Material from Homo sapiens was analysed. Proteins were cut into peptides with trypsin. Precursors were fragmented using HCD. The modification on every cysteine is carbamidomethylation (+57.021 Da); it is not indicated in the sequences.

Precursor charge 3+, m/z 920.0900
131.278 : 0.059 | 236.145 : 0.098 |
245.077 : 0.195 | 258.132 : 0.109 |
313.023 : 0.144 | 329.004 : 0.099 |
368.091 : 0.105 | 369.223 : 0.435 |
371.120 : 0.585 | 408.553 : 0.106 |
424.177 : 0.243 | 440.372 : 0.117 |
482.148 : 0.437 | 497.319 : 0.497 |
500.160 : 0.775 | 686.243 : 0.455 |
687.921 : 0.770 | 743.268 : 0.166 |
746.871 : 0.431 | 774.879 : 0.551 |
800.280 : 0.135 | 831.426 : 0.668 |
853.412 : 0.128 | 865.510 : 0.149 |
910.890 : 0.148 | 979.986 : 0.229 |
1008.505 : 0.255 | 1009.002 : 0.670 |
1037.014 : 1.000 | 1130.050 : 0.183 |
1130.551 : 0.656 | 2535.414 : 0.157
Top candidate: [Gln->pyro-Glu]-QGSDEWGGPAELGPGEAGPGWQDKPPR, high
Calculated monoisotopic mass: 2757.2419 Da
Error: +2.3 ppm
From protein: Protein Smaug homolog 2 (SAMD4B, Q5PRF9)
Precursor neutral mass: 2757.248 Da
Identified fragments: DE internal at 245.077, y(3) at 369.223, b(4) at 371.120, b(5)-H2O at 482.148, y(4) at 497.319, b(5) at 500.160, b(6) at 686.243, b(7) at 743.268, y(15)++ at 774.879, b(8) at 800.280, y(16)++ at 831.426, y(19)++ at 979.986, y(20)++ at 1008.505, y(21)++ at 1037.014, y(22)++ at 1130.050